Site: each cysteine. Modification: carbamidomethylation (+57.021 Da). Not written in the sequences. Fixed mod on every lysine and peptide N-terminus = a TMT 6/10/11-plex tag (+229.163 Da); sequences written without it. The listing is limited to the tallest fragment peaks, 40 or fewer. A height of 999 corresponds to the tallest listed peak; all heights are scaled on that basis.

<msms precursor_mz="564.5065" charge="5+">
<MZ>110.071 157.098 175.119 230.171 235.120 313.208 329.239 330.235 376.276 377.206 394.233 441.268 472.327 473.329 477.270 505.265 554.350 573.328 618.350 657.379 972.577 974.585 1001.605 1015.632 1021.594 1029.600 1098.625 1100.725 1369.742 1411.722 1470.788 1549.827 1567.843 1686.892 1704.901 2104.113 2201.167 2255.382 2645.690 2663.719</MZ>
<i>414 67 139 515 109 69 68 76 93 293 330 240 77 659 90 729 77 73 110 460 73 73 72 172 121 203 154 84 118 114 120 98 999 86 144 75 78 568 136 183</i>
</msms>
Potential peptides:
* M[+15.9949]QLPSAAGLHPTGHQSKEELGR, 90%
Mods: oxidation on M1
Chemical formula: C115[13C]8H202N34[15N]2O37S
Precursor mass error: -0.0 ppm
Share of listed intensity explained: 55%
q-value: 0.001
Protein: Ribosome biogenesis regulatory protein homolog (RRS1, Q15050)
Protein positions: 199-220
Precursor neutral mass: 2817.496 Da
Residues whose order the peaks leave open: S5-L9, G13-G21
Assigned peaks: y12 = 1567.84, b2 = 505.27, cleaved tag = 230.17, immonium H = 110.07, b1 = 377.21, b2-CH4SO = 441.27, y7-H2O = 1029.60, y13 = 1704.90, y1 = 175.12, y11 = 1470.79, y10 = 1369.74, b3 = 618.35, internal-HP = 235.12, y12-H2O = 1549.83, a2 = 477.27, y13-H2O = 1686.89, y19 = 2201.17, b3-CH4SO = 554.35, y18 = 2104.11

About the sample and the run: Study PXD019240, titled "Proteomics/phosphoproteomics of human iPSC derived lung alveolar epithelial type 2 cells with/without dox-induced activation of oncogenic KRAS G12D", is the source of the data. Organism of origin: Homo sapiens. The sample: strain: iPSC line with NKX2-1 GFP and SFTPC tdTomato reporters; material: iPSC-derived alveolar epithelial type 2 cells; genotype: doxycycline-inducible KRAS G12D in AAVS1; extract: whole proteome; tmt mix: doxycycline vs vehicle. Enzymatic digestion was performed using trypsin. Data were collected on Q Exactive HF-X. Where isotope peaks gave a fragment's charge, it was converted to its singly charged m/z.